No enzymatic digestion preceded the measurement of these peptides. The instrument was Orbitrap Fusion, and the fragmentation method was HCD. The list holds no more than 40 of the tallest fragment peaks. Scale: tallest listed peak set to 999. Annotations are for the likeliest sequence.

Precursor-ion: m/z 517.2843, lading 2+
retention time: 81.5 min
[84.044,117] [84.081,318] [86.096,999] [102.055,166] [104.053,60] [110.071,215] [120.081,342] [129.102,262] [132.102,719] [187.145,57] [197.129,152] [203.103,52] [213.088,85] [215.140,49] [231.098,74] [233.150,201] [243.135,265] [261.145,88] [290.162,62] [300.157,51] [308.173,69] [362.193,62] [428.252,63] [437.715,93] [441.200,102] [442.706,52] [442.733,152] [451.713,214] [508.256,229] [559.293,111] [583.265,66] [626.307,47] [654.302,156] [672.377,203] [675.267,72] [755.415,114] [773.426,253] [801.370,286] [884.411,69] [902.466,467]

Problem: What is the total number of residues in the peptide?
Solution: 9 residues.

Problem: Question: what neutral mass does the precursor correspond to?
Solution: The neutral mass is 1032.554 Da, from (m/z − 1.00728) × 2.

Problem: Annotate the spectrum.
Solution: 132.102 = y1+ | 261.145 = y2+ | 362.193 = y3+ | 428.252 = b4+ | 559.293 = b5+ | 672.377 = b6+ | 773.426 = b7+ | 902.466 = b8+ | 243.135 = y2-H2O+ | 755.415 = b7-H2O+ | 442.733 = b8-H2O++ | 187.145 = internal LT-CO | 197.129 = internal LT-H2O | 203.103 = internal TE-CO | 213.088 = internal TE-H2O | 215.140 = internal LT | 231.098 = internal TE | 300.157 = internal LAD | 84.044 = imm(E-H2O) | 84.081 = imm(K-NH3) | 86.096 = imm(L/I) | 102.055 = imm(E) | 104.053 = imm(M)

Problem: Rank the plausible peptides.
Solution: KLADMLTEI
ID confidence: 99%
Also possible: n/a

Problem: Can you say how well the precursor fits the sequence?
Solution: Error +1.5 ppm vs. calculated m/z 517.2835.

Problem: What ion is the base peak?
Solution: The signal at m/z 86.096 is annotated imm(L/I): the immonium ion of leucine or isoleucine.